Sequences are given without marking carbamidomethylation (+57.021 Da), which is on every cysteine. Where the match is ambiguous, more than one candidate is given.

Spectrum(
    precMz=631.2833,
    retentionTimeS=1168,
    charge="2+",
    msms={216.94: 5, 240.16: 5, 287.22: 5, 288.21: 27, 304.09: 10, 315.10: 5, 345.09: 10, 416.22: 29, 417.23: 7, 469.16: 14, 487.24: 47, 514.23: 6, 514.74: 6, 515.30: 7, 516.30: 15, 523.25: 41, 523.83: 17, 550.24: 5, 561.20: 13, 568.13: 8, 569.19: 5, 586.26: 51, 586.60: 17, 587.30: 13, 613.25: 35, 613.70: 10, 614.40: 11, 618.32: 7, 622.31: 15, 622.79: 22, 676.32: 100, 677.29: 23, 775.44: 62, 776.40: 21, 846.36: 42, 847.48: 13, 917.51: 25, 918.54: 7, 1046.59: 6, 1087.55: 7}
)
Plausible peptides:
- SEQAAVDEQER | 0.99
Modifications: none | Formula: C49H80N16O23 | Matched intensity: 72% | Cleavages seen: 8 of 10 | Order taken from the database: S1-E2, E8-Q9
Ion assignments:
- b2+, 216.94
- y2-NH3+, 287.22
- y2+, 304.09
- b3+, 345.09
- b4+, 416.22
- b4+ isotope, 417.23
- b5-H2O+, 469.16
- b5+, 487.24
- y9-H2O++, 514.23
- y9++, 523.25
- y4+, 561.20
- b6-H2O+, 568.13
- b6+, 586.26
- prec-H2O++, 622.31
- y5+, 676.32
- y5+ isotope, 677.29
- y6+, 775.44
- y6+ isotope, 776.40
- y7+, 846.36
- y7+ isotope, 847.48
- y8+, 917.51
- y8+ isotope, 918.54
- b10+, 1087.55

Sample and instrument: The sample comes from Prymnesium parvum. Experimental condition: strain: 12B1; material: lyophilized cell pellet; extract: tryptic peptides (urea/SDS lysate). Cleaved with trypsin. Fragmentation by CID; spectra measured on Orbitrap Fusion. Expect fragment mass errors of up to 0.5 m/z.